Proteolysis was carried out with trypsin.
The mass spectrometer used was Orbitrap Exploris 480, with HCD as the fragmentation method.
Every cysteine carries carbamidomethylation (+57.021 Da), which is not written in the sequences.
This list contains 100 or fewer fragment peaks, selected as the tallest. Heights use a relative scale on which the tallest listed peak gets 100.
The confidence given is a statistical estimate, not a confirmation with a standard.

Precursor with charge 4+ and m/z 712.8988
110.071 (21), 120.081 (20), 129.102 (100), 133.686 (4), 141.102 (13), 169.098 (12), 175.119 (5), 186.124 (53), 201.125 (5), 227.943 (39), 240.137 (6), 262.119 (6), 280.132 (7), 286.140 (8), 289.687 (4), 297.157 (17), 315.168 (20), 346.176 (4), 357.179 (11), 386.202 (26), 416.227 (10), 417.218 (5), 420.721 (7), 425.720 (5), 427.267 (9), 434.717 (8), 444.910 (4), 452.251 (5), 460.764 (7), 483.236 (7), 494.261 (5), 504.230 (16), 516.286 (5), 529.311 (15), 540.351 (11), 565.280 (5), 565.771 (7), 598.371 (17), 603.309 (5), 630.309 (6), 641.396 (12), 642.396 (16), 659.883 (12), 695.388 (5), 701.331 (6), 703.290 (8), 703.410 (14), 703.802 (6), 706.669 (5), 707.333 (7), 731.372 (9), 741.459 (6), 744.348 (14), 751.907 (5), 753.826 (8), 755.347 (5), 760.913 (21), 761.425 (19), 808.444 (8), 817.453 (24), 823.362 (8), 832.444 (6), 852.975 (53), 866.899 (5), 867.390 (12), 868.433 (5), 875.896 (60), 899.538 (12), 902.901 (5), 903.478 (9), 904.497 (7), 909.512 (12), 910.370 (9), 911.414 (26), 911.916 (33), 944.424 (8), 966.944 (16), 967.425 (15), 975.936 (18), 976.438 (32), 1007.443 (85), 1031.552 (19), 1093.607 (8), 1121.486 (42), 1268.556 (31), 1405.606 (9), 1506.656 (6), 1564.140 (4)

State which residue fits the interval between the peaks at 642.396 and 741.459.
The two peaks differ by 99.063; this matches valine (V), residue mass 99.068.

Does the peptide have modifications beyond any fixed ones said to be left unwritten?
Negative.

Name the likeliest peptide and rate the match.
AGGKILTFDQLALDSPKGHGTVLLSGPR (99%)

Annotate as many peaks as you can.
y(1) 175.12, y(4) 416.23, y(5) 529.31, y(6) 642.40, y(7) 741.46, y(9) 899.54, y(11) 1093.61, y(13)++ 659.88, y(14)++ 703.41, y(15)++ 760.91, y(16)++ 817.45, y(17)++ 852.98, y(18)++ 909.51, b(5) 427.27, b(6) 540.35, b(7) 641.40, b(9) 903.48, b(9)++ 452.25, b(10) 1031.55, b(10)++ 516.29, y(15)-H2O++ 751.91, y(16)-H2O++ 808.44, b(4)-NH3 297.16, int DQL 357.18, immonium H 110.07, immonium F 120.08

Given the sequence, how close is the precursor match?
From the calculated m/z, 712.8974, an error of +1.9 ppm follows.

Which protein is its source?
60S ribosomal protein L18 (Rpl18, G5B890, Heterocephalus glaber), residues 116 to 143.

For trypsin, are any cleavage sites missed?
Uncut after K4 and K17; total 2.